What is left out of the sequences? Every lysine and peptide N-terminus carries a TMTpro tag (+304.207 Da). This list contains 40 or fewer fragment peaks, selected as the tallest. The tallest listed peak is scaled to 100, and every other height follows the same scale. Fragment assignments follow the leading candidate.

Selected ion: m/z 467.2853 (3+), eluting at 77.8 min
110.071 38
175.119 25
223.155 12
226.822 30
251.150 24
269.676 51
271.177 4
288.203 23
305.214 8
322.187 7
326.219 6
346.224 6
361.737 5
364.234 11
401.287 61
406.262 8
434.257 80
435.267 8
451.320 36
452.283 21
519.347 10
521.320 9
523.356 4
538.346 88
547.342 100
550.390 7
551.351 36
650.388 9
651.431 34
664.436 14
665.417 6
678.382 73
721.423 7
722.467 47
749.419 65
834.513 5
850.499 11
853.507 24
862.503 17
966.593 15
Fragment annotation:
* 110.071 = immonium H
* 175.119 = y1
* 223.155 = int(LH-CO)
* 251.150 = int(LH)
* 269.676 = y4++
* 271.177 = y2-NH3
* 288.203 = y2
* 305.214 = whole tag
* 322.187 = int(ALH)
* 326.219 = y5++
* 361.737 = y6++
* 364.234 = int(LHL)
* 401.287 = y3
* 406.262 = a1
* 434.257 = b1
* 519.347 = a2
* 521.320 = y4-NH3
* 538.346 = y4
* 547.342 = b2
* 650.388 = a3
* 651.431 = y5
* 678.382 = b3
* 721.423 = a4
* 722.467 = y6
* 749.419 = b4
* 834.513 = a5
* 853.507 = y7
* 862.503 = b5
* 966.593 = y8
Rank 1: ELMALHLLR
Confidence: very strong, 99%
Elemental formula: C57[13C]7H111N15[15N]2O15S
Calculated mass: 1398.8342 Da
Precursor mass error: -0.1 ppm
Protein match: DNA-binding response regulator PhoB (phoB, Q6MP48)
Measured neutral mass: 1398.834 Da
Residues the ladder does not order: none

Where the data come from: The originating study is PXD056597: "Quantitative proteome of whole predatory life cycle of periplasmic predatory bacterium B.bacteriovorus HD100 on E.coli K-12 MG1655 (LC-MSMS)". Derived from Bdellovibrio bacteriovorus HD100. The digest was prepared with trypsin. Acquisition instrument: Orbitrap Fusion Lumos.